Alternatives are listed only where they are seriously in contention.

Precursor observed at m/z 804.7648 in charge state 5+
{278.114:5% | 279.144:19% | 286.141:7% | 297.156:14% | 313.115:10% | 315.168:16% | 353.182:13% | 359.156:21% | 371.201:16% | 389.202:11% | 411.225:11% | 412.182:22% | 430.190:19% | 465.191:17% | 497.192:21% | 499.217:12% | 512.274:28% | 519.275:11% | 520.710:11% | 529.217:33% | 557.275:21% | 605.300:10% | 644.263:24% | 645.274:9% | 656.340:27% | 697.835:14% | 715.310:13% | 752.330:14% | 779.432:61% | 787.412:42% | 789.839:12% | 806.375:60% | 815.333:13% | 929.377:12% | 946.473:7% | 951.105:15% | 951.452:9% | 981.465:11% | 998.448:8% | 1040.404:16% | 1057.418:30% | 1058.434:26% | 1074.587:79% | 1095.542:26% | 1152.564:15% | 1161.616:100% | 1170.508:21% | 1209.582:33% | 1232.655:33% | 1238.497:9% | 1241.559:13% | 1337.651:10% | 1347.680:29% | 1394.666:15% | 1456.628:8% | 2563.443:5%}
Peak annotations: y12 (1209.582), b9^2 (529.217), b9 (1057.418), y6 (656.340), y10 (1095.542), b5 (644.263), y5 (557.275), b4 (497.192), b10 (1170.508), b8^2 (465.191), b9-17 (1040.404), y3 (371.201), y15 (1394.666), y11 (1152.564), y15^2 (697.835), b7 (815.333), b8 (929.377), b9-17^2 (520.710), y9-17 (981.465), y14 (1337.651), y12^2 (605.300), int(VAD) (286.141)
Plausible peptides:
* HMNNFGNNQLPYIQHMNNNESGAGGAGGPNDIVADHSK: very likely
Precursor mass error: +1.3 ppm | Share of listed intensity explained: 35% | Bonds covered: 14 of 37 | Protein: GYF domain-containing protein (PF3D7_0604500, C6KSP3) | Residues: 487-524 | Organism: Plasmodium falciparum | Measured neutral mass: 4018.788 Da | Residues whose order the peaks leave open: H1-N4, G6-N7, P11-A23, G25-A26, P29-I32, A34-D35, H36-K38

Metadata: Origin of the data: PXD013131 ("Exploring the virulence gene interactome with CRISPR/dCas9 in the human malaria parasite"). Species: Plasmodium falciparum 3D7. For digestion, trypsin was used. Mass spectrometer: Q Exactive HF-X. Fragmentation method: HCD.